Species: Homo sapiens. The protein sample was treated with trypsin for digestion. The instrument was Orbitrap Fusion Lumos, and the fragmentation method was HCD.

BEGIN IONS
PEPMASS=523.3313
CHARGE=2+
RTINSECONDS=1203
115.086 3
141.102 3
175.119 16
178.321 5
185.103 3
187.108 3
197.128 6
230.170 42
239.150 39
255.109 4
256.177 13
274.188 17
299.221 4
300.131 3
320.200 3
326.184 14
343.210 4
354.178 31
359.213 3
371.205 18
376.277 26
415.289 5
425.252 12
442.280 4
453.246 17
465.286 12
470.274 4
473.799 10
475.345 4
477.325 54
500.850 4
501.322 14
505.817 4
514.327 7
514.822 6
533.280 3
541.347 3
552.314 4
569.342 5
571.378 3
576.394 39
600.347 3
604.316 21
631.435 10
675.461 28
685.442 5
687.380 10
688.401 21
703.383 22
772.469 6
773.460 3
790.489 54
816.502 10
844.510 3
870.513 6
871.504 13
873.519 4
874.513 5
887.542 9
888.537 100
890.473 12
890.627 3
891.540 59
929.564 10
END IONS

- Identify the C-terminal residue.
  That is lysine (K).

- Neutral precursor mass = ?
  The expression (m/z − 1.00728) × 2 evaluates to 1044.648 Da.

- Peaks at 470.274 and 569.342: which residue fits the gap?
  The gap comes to 99.068. The residue that fits is valine (V), residue mass 99.068.

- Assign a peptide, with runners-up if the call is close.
  VRDVVTK[TMT6plex], probability 0.99

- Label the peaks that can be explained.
  230.170: tag ion
239.150: b2-NH3
256.177: b2
343.210: a3
354.178: b3-NH3
371.205: b3
376.277: y1
442.280: a4
453.246: b4-NH3
465.286: y6-NH3++
470.274: b4
473.799: y6++
477.325: y2
514.327: precursor-H2O++
514.822: precursor-NH3++
541.347: a5
552.314: b5-NH3
569.342: b5
576.394: y3
675.461: y4
773.460: y5-NH3
790.489: y5
929.564: y6-NH3

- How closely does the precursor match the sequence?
  m/z calculated: 523.3320. Resulting error: -1.3 ppm.

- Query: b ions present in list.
  b2, b3, b4 and b5.